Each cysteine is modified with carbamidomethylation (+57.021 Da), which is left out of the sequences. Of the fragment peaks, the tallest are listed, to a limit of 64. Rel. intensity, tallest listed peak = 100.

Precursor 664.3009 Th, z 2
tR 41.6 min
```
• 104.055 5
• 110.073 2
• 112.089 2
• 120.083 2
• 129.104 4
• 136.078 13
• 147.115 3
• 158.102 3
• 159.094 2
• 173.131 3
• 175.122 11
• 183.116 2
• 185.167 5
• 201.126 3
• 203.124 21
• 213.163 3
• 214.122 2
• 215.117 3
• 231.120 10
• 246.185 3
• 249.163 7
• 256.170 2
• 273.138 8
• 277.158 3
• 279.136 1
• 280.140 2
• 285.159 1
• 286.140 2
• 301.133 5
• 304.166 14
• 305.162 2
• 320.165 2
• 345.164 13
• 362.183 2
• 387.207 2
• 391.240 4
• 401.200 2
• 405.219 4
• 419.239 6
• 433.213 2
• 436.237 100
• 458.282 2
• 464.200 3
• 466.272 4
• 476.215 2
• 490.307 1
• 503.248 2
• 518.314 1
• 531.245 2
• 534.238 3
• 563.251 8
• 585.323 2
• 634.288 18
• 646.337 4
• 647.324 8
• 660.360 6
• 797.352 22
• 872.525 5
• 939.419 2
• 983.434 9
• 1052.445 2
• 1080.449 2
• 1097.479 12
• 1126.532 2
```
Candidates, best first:
1. MVNWYASGDER	0.99
Elemental formula: C57H82N16O19S
Theoretical neutral mass: 1326.5663 Da
Precursor error: +15.8 ppm
Cleavages seen: 8 of 10
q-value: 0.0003
Protein match: Bacteriocin immunity protein (BTBSAS_260014, A0A2X0S7H9)
Residues: 1-11
Observed mass: 1326.587 Da
Peak identities:
imm M: 104.055
imm R-NH3: 112.089
imm Y: 136.078
imm W: 159.094
y1: 175.122
a2: 203.124
b2: 231.120
y2: 304.166
b3: 345.164
internal NWY: 464.200
y4: 476.215
a4: 503.248
b4: 531.245
y5: 563.251
y6: 634.288
y7: 797.352
y8: 983.434
y9-NH3: 1080.449
y9: 1097.479

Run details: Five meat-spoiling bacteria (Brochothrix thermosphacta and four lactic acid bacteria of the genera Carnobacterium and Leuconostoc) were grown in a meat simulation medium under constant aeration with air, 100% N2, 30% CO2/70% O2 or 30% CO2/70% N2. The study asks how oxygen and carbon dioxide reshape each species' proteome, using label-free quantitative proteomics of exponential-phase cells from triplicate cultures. Experimental condition: material: bacterial cells; medium: meat simulation medium; time: exponential growth phase. Proteins were digested with trypsin. Acquired on Q Exactive HF-X with HCD.